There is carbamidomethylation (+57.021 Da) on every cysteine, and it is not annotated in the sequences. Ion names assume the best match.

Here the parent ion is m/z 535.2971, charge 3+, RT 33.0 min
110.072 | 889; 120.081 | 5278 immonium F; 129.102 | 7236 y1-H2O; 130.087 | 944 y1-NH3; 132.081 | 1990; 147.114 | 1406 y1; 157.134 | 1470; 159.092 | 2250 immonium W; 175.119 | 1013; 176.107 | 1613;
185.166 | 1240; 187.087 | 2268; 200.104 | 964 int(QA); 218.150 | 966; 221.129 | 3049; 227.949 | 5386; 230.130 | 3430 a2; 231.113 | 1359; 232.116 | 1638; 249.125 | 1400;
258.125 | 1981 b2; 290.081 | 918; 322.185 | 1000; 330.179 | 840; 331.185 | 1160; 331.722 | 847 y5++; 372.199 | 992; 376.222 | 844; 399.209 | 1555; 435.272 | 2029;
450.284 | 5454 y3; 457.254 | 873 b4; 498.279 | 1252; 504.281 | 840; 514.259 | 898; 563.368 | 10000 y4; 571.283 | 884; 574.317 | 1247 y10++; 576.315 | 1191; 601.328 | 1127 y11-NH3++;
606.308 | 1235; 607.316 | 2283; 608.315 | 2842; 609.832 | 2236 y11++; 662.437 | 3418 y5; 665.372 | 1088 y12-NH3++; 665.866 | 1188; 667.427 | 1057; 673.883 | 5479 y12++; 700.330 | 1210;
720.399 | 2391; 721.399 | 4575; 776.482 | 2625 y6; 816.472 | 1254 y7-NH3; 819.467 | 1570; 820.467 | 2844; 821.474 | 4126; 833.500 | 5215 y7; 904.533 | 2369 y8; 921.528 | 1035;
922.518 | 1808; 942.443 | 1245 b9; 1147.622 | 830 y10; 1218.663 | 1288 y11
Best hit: AWKADQAGNVIFRK
Probability: 0.99
Other possibilities: none close
Formula: C73H114N22O19 | Precursor mass error: +4.0 ppm | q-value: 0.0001 | Order taken from the database: A1-W2, D5-Q6, F12-R13

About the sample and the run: Species listed for the study: Mus musculus and Heterocephalus glaber. Sample details: extract: in-gel tryptic digest. Enzyme: trypsin. Acquisition details: instrument Orbitrap Exploris 480, fragmentation HCD.